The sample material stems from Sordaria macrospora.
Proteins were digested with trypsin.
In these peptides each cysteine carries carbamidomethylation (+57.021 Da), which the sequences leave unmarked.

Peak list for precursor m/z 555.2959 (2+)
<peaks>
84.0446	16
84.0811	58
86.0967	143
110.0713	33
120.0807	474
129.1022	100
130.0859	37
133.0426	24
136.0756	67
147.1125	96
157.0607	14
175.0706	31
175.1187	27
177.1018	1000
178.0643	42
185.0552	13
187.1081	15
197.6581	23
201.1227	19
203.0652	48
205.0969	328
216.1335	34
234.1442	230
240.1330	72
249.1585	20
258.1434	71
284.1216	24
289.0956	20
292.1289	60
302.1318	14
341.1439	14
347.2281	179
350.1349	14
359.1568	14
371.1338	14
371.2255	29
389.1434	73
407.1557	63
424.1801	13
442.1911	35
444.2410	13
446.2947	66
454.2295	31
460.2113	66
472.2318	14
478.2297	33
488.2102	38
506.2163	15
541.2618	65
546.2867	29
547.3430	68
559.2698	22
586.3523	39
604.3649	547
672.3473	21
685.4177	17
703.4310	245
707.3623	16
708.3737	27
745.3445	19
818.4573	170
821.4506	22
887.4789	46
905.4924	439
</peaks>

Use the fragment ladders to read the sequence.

Neutral precursor mass: 1108.577 Da, from m/z 555.2959 at charge 2+.

Reading the y ions from the C-terminus, with water plus a proton (19.018) as the start:
y1 147.1125: +128.0947 = K
y2 234.1442: +87.0317 = S
y3 347.2281: +113.0839 = L/I
y4 446.2947: +99.0666 = V
y5 547.3430: +101.0483 = T
y6 604.3649: +57.0219 = G
y7 703.4310: +99.0661 = V
y8 818.4573: +115.0263 = D
y9 905.4924: +87.0351 = S
From the final y ion to the full peptide (MH+): 204.09 = a gap that may be F + G (this step gives no order)

Reading from the N-terminal end, the b series starts at a proton (1.007):
b2 205.0969: +204.0896 = a gap that may be F + G (this step gives no order)
b3 292.1289: +87.0320 = S
b4 407.1557: +115.0268 = D

The steps fix {204.0896}SDVGTVLSK, where a mass stands for residues that they leave open. I and L are not distinguished.

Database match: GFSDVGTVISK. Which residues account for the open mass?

Gap 204.0896 -> GF (204.090)
The whole peptide comes to 1108.576 Da, against 1108.577 measured.

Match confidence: secure
Explained peaks: 84.0811 = K-17 immonium; 86.0967 = L/I immonium; 120.0807 = F immonium; 129.1022 = y1-18; 130.0859 = y1-17; 147.1125 = y1; 175.0706 = int. SD-28; 177.1018 = a2; 185.0552 = int. SD-18; 201.1227 = int. TV; 203.0652 = int. SD; 205.0969 = b2; 216.1335 = y2-18; 234.1442 = y2; 240.1330 = int. VGT-18; 258.1434 = int. VGT; 284.1216 = int. SDV-18; 292.1289 = b3; 302.1318 = int. SDV; 347.2281 = y3; 350.1349 = int. FSD; 359.1568 = int. SDVG; 371.2255 = int. GTVI; 389.1434 = b4-18; 407.1557 = b4; 444.2410 = y9-18^2; 446.2947 = y4; 488.2102 = b5-18; 546.2867 = precursor-18^2; 547.3430 = y5; 586.3523 = y6-18; 604.3649 = y6; 685.4177 = y7-18; 703.4310 = y7; 745.3445 = b8-18; 818.4573 = y8; 887.4789 = y9-18; 905.4924 = y9